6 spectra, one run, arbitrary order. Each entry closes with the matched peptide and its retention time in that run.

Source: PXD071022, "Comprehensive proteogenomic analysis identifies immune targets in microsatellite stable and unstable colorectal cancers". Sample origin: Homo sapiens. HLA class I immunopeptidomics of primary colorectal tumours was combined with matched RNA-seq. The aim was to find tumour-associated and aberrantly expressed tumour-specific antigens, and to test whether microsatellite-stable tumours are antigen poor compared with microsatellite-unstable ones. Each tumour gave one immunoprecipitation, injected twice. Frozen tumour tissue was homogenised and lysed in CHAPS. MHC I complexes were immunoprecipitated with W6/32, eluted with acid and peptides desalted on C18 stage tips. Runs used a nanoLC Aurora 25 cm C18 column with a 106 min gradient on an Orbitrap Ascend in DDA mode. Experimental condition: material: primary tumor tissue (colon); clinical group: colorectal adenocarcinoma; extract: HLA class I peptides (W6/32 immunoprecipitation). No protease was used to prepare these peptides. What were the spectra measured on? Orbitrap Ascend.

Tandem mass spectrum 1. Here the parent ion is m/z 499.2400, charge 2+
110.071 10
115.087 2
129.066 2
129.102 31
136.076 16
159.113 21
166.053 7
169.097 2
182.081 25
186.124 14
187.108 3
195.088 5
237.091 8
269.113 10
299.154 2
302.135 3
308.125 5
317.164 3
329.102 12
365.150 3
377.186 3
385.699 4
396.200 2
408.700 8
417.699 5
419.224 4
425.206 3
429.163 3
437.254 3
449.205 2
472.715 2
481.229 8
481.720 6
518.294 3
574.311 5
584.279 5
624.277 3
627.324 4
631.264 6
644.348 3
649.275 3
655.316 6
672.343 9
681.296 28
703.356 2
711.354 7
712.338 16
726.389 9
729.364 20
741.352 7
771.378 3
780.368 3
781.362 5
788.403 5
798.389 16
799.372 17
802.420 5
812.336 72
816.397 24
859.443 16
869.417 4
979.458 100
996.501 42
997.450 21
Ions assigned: immonium Y at 136.076, y1 at 182.081, y2 at 269.113, y3-H2O at 308.125, b3-NH3 at 396.200, b8++ at 408.700, b5-NH3 at 584.279, a6 at 644.348, b6-NH3 at 655.316, b6 at 672.343, b7-H2O at 711.354, b7-NH3 at 712.338, b7 at 729.364, y7 at 741.352, a8 at 788.403, b8-H2O at 798.389, b8-NH3 at 799.372, b8 at 816.397, y8 at 869.417
Best match: QQRTSAGSY (prob. 99%)
Probable co-eluting peptide: GKMGGRNDY/2 at m/z 499.23, with b2 at 186.124, b3 at 317.164, y5 at 624.277, y6 at 681.296, y7 at 812.336
Retention time: 15.1 min

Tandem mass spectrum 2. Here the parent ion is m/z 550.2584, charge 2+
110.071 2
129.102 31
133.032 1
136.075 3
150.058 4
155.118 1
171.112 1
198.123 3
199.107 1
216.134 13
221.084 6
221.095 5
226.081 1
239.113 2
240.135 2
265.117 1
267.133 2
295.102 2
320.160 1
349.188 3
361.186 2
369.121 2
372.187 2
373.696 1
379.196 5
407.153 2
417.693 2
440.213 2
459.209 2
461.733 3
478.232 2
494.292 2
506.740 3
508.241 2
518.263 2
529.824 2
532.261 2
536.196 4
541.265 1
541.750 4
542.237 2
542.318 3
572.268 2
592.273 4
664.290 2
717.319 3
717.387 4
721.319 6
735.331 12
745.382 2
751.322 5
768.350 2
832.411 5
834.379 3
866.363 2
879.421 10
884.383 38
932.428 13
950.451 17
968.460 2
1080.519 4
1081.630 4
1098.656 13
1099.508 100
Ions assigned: immonium Y at 136.075, y1 at 150.058, b2-H2O at 198.123, b2-NH3 at 199.107, b2 at 216.134, y2 at 221.095, y3 at 349.188, b3-H2O at 361.186, internal-NEK at 372.187, b3 at 379.196, internal-YEN at 407.153, b7++ at 440.213, y4 at 478.232, y8++ at 506.740, b4 at 508.241, internal-YENE at 536.196, precursor-NH3++ at 541.750, y5 at 592.273, y6 at 721.319, b6 at 751.322, y7-H2O at 866.363, b7 at 879.421, y7 at 884.383, b8 at 950.451, precursor at 1099.508
Best match: SKYENEKAM (prob. 99%)
Retention time: 17.1 min

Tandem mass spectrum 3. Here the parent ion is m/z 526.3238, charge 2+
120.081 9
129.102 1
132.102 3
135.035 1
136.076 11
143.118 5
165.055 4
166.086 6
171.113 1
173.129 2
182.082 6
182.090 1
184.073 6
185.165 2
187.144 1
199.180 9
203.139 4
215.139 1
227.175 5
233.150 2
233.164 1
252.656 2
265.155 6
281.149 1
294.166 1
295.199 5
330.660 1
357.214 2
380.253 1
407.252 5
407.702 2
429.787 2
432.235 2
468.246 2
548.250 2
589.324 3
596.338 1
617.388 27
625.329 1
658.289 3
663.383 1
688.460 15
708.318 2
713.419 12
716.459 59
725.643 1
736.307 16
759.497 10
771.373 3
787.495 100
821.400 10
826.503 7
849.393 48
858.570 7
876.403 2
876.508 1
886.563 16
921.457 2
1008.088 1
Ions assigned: immonium F at 120.081, internal-VA-CO at 143.118, y1 at 166.086, internal-VA at 171.113, b4++ at 252.656, y2 at 265.155, b2 at 294.166, b3 at 407.252, b5 at 617.388, a6 at 688.460, b6 at 716.459, a7 at 759.497, b7 at 787.495, a8 at 858.570, b8 at 886.563
Best match: RHLPLVAVF (prob. 99%)
Retention time: 86.0 min

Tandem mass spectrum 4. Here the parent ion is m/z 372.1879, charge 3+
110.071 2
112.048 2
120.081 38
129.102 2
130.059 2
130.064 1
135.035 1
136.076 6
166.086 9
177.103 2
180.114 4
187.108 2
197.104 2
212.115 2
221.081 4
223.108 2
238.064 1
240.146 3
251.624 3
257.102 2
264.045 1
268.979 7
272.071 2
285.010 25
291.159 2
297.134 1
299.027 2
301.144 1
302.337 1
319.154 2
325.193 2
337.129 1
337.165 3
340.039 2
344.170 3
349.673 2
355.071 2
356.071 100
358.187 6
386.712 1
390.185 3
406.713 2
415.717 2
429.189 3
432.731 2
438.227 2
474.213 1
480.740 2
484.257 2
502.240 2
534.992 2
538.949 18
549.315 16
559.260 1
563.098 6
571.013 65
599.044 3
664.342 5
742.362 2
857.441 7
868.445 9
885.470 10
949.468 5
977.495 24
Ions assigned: immonium F at 120.081, y1 at 166.086, y2 at 223.108, b2-CH4SO at 240.146, b6++ at 390.185, y8++ at 484.257, b4-CH4SO at 502.240, y5 at 549.315, b5-CH4SO at 559.260, y6 at 664.342, b8-CH4SO at 885.470, b8 at 949.468
Best match: M(+15.99)RFDGRLGF (prob. 99%)
Retention time: 66.5 min

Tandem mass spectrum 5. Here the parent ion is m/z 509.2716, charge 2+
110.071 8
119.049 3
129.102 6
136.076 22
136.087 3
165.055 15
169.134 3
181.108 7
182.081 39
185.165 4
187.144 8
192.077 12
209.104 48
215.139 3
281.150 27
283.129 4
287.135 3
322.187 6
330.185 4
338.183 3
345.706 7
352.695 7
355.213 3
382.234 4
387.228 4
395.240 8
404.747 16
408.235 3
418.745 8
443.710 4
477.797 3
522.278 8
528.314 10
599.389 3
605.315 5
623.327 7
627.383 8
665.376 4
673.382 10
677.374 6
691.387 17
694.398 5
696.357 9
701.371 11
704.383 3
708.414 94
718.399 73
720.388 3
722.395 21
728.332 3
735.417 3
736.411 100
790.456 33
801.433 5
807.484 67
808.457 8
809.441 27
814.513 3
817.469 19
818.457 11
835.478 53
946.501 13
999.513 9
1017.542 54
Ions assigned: immonium H at 110.071, immonium Y at 136.076, a2 at 181.108, y1 at 182.081, b2 at 209.104, y2 at 283.129, b3 at 322.187, y6 at 696.357, b7 at 735.417, y7 at 809.441, b8-H2O at 818.457, y8 at 946.501, precursor at 1017.542
Best match: AHIKVGETY (prob. 99%)
Retention time: 32.9 min

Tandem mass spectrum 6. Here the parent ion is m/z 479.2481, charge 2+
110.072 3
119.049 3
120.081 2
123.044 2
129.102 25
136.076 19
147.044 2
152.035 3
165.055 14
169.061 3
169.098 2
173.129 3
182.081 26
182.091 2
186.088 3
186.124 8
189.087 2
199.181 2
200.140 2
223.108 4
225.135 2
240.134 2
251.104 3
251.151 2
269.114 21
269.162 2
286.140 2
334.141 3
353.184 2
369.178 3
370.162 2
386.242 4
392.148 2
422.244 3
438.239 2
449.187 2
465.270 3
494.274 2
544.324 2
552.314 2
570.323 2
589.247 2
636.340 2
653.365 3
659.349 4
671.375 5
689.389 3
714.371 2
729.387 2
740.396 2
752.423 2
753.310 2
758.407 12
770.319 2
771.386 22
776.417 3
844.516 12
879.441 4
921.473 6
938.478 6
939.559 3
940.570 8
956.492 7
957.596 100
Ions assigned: immonium Y at 136.076, b2-NH3 at 169.098, y1 at 182.081, b2 at 186.124, y2-H2O at 251.104, y2 at 269.114, b3-H2O at 269.162, y3 at 370.162, b4 at 386.242, b6-H2O at 570.323, b7-H2O at 671.375, b7 at 689.389, b8-H2O at 758.407, b8 at 776.417
Best match: GKTVTTTSY (prob. 99%)
Retention time: 25.5 min